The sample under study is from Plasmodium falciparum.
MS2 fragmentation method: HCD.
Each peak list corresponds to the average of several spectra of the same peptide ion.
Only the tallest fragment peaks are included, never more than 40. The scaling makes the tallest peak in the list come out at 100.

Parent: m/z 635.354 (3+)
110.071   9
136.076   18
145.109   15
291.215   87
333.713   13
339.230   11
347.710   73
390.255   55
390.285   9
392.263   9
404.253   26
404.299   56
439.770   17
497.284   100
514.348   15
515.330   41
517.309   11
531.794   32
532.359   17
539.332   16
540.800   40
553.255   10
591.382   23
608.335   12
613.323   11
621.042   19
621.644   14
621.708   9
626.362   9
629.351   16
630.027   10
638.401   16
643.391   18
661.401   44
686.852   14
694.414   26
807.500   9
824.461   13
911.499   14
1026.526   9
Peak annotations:
  291.22 y1 +K(+144.10)
  404.30 y2 +L
  532.36 y3 +Q
  661.40 y4 +E
  824.46 y5 +Y
  911.50 y6 +S
  1026.53 y7 +D
  694.41 b3 +(+144.10)-K(+144.10)YN
  347.71 b3^2+
  807.50 b4 +I
  404.25 b4^2+
  439.77 b5^2+ +A
  497.28 b6^2+ +D
  540.80 b7^2+ +S
  686.85 b9^2+ +YE
  514.35 y3-18
  515.33 y3-17
  643.39 y4-18
  531.79 b7-18^2+
  613.32 b8-18^2+
  629.35 parent-18^3+
  136.08 imm(Y)
  145.11 tag ion
Sequence: (+144.10)-K(+144.10)YNIADSYEQLK(+144.10)
Chance of being right: 99%
Other contenders: none
Mods: an iTRAQ 4-plex tag on the N-terminus, an iTRAQ 4-plex tag on K1 and an iTRAQ 4-plex tag on K12